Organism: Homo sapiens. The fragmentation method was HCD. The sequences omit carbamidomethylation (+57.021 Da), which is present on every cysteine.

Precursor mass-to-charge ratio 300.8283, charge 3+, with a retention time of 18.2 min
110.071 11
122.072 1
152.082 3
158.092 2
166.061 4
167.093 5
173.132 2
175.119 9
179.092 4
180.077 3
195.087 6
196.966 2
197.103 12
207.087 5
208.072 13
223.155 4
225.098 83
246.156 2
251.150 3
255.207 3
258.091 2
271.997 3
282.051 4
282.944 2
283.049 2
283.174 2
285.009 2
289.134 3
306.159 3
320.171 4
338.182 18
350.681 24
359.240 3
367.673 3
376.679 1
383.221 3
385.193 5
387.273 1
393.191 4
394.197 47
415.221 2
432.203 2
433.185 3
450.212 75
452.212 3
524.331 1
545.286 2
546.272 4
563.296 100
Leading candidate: ISHIGSMR [99%]
Modified residues: none | Molecular formula: C37H65N13O11S | Matched intensity: 84% | Backbone bonds with an ion: 7 of 7 | From protein: Core histone macro-H2A.2 (MACROH2A2, Q9P0M6) | Location: 204-211 | Taxon: Homo sapiens | Precursor neutral mass: 899.463 Da | Residues whose order the peaks leave open: none
Identified fragments: 110.071 (imm. H); 158.092 (y_1-NH3); 175.119 (y_1); 197.103 (internal SH-CO); 207.087 (internal SH-H2O); 223.155 (internal HI-CO); 225.098 (internal SH); 251.150 (internal HI); 289.134 (y_2-NH3); 306.159 (y_2); 320.171 (b_3-H2O); 338.182 (b_3); 350.681 (y_6++); 385.193 (y_7-H2O++); 393.191 (y_3); 394.197 (y_7++); 432.203 (y_4-H2O); 433.185 (y_4-NH3); 450.212 (y_4); 545.286 (y_5-H2O); 546.272 (y_5-NH3); 563.296 (y_5)